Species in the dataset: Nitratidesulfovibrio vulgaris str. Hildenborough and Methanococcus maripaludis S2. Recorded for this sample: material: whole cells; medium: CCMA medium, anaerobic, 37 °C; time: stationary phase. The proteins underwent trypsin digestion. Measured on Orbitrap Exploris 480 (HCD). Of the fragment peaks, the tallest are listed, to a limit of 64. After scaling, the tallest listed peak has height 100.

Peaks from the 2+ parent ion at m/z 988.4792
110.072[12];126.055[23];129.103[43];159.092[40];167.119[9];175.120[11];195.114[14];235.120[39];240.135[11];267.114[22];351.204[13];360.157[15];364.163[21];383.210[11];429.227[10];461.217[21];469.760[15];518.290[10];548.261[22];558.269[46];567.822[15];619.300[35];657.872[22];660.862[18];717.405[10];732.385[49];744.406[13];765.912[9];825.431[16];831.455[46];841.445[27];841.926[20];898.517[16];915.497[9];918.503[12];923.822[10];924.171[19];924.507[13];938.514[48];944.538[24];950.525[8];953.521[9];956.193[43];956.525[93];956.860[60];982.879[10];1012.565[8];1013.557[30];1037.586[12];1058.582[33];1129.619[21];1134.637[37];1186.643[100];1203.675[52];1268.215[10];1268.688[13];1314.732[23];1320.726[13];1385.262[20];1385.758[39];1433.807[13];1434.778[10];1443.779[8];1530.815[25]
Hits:
1) MYPFDFYNPTHIVFGK 0.60
Precursor neutral mass: 1974.944 Da
Fragment matches:
110.072[12] = immonium H;126.055[23] = ?;129.103[43] = y1-H2O;159.092[40] = ?;167.119[9] = ?;175.120[11] = ?;195.114[14] = ?;235.120[39] = ?;240.135[11] = ?;267.114[22] = a2;351.204[13] = y3;360.157[15] = ?;364.163[21] = a3;383.210[11] = ?;429.227[10] = ?;461.217[21] = ?;469.760[15] = ?;518.290[10] = ?;548.261[22] = ?;558.269[46] = ?;567.822[15] = ?;619.300[35] = ?;657.872[22] = ?;660.862[18] = ?;717.405[10] = ?;732.385[49] = ?;744.406[13] = ?;765.912[9] = ?;825.431[16] = ?;831.455[46] = ?;841.445[27] = ?;841.926[20] = ?;898.517[16] = y8;915.497[9] = ?;918.503[12] = ?;923.822[10] = ?;924.171[19] = ?;924.507[13] = ?;938.514[48] = ?;944.538[24] = ?;950.525[8] = ?;953.521[9] = ?;956.193[43] = ?;956.525[93] = ?;956.860[60] = ?;982.879[10] = ?;1012.565[8] = y9;1013.557[30] = ?;1037.586[12] = ?;1058.582[33] = ?;1129.619[21] = ?;1134.637[37] = ?;1186.643[100] = ?;1203.675[52] = ?;1268.215[10] = ?;1268.688[13] = ?;1314.732[23] = ?;1320.726[13] = ?;1385.262[20] = ?;1385.758[39] = ?;1433.807[13] = ?;1434.778[10] = ?;1443.779[8] = ?;1530.815[25] = ?